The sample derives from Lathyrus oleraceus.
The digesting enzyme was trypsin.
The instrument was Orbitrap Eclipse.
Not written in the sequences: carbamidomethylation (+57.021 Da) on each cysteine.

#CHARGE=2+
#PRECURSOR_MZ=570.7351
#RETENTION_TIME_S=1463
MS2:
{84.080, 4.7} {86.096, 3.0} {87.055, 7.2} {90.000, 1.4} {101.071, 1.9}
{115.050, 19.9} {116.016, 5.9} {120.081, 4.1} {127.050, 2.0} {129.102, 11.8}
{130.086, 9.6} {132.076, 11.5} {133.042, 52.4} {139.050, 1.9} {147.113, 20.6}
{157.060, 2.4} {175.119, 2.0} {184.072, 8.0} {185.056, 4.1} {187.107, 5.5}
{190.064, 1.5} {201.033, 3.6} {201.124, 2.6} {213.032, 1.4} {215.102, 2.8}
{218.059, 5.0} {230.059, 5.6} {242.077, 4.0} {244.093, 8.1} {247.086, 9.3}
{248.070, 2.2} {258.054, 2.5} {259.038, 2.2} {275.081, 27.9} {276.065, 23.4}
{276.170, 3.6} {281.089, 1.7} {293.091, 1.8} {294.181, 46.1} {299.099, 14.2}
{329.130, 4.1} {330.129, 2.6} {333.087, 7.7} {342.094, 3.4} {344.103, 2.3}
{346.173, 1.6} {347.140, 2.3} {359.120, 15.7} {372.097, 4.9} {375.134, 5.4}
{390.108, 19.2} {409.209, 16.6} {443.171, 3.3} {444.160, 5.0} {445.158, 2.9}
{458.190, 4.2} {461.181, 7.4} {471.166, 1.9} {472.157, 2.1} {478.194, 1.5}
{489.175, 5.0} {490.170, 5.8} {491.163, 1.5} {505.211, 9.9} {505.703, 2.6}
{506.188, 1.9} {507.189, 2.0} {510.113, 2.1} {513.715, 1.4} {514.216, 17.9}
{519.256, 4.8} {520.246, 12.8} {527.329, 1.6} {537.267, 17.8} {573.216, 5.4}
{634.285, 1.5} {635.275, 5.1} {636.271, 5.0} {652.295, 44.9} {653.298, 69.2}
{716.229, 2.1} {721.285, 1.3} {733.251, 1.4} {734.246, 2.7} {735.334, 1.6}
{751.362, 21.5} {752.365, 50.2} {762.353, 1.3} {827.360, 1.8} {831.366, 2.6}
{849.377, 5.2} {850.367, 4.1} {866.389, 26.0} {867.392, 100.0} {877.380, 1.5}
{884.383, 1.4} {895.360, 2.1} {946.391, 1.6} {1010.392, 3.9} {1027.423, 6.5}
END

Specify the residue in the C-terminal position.
Lysine, symbol K.

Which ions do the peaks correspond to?
147.113 -> y1; 294.181 -> y2; 409.209 -> y3; 537.267 -> y4; 652.295 -> y5; 751.362 -> y6; 866.389 -> y7; 513.715 -> y8^2+; 115.050 -> b2; 275.081 -> b3; 390.108 -> b4; 489.175 -> b5; 129.102 -> y1-H2O; 130.086 -> y1-NH3; 276.170 -> y2-H2O; 519.256 -> y4-H2O; 634.285 -> y5-H2O; 372.097 -> b4-H2O; 471.166 -> b5-H2O; 87.055 -> a2; 247.086 -> a3; 461.181 -> a5; 330.129 -> internal-DVD; 333.087 -> internal-GCD; 359.120 -> internal-DQD; 375.134 -> internal-CDV; 458.190 -> internal-DVDQ; 506.188 -> internal-DQDF; 84.080 -> immonium K-NH3; 101.071 -> immonium Q; 120.081 -> immonium F; 133.042 -> immonium C(cam)

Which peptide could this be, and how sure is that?
GGCDVDQDFK, secure, 99%

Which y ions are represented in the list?
y1, y2, y3, y4, y5, y6, y7 and y8.

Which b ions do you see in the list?
b2, b3, b4 and b5.

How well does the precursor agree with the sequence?
m/z (calc) = 570.7349; error = +0.3 ppm.